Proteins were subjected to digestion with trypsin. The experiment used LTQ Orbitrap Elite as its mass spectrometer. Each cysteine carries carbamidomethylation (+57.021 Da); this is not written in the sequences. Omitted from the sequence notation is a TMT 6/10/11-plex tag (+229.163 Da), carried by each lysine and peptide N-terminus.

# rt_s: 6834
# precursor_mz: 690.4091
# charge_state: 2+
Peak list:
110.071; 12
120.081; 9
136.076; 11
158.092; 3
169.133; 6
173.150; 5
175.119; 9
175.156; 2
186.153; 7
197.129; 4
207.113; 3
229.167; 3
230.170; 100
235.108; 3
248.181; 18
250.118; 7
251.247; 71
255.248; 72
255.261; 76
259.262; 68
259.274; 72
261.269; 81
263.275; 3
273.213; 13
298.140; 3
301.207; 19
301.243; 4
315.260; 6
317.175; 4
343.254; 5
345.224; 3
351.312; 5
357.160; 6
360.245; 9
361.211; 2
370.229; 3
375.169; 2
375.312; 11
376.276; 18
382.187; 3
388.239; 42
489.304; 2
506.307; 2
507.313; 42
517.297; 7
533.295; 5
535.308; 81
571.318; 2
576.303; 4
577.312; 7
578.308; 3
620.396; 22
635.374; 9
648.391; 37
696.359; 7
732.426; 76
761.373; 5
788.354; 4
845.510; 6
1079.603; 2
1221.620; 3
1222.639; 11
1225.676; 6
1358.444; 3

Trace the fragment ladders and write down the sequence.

Neutral precursor mass: 1378.804 Da, from m/z 690.4091 at charge 2+.

The y series is read from the C-terminus and starts from water plus a proton (19.018):
y1 376.276: +357.258 = K(+229.16)
y3 635.374: +259.098 = perhaps C(+57.02) + V, or M + Q (order unknown)
y4 732.426: +97.052 = P
y5 845.510: +113.084 = L/I
y7 1079.603: +234.093 = perhaps A + Y, or F + S, or H + P (order unknown)
From: last y ion; to: whole peptide (MH+); difference: 300.21 = A with the terminal +229.16

b ladder, read from the N-terminal end, beginning with a proton (1.007):
b1 301.207: +300.200 = A with the terminal +229.16
b2 388.239: +87.032 = S
b3 535.308: +147.069 = F
b4 648.391: +113.083 = L/I

Putting the steps together: ASFLP[gap 259.098]K. This is not a full sequence. Any L could be I.

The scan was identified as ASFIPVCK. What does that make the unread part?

The gap of 259.098 is VC[Carbamidomethyl], calculated 259.099.
Calculated mass 1378.805 Da; observed 1378.804 Da.

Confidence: 99%
What each peak is: 376.276 is y1; 635.374 is y3; 732.426 is y4; 845.510 is y5; 1079.603 is y7; 301.207 is b1; 388.239 is b2; 535.308 is b3; 648.391 is b4; 370.229 is b2-18; 517.297 is b3-18; 273.213 is a1; 360.245 is a2; 507.313 is a3; 620.396 is a4; 357.160 is internal PVC; 120.081 is imm. F; 230.170 is cleaved tag